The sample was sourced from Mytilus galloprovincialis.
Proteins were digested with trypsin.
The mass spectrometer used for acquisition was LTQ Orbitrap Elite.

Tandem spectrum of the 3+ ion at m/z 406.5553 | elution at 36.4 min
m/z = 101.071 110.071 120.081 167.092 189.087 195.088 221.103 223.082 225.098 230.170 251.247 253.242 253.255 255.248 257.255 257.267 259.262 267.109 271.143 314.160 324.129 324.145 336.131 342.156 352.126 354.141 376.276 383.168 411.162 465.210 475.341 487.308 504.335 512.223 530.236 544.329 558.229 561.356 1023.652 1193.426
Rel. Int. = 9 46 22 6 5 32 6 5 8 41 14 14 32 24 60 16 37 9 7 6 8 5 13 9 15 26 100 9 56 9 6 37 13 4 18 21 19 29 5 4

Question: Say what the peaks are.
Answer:
376.276 y1 +K[+229.1629]
504.335 y2 +Q
561.356 y3 +G
354.141 b3 +SEH
411.162 b4 +G
558.229 b5 +F
487.308 y2-NH3
544.329 y3-NH3
336.131 b3-H2O
189.087 a2
383.168 a4
530.236 a5
167.092 int. HG-CO
195.088 int. HG
267.109 int. EH
324.129 int. EHG
342.156 int. HGF
101.071 immonium Q
110.071 immonium H
120.081 immonium F
230.170 whole tag

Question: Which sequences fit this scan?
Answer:
  SEHGFVGQK[+229.1629]: very strong, 99%

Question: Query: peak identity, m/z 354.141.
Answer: At m/z 354.141 the ion is b3, which denotes the first 3 residues (SEH), charge 1+.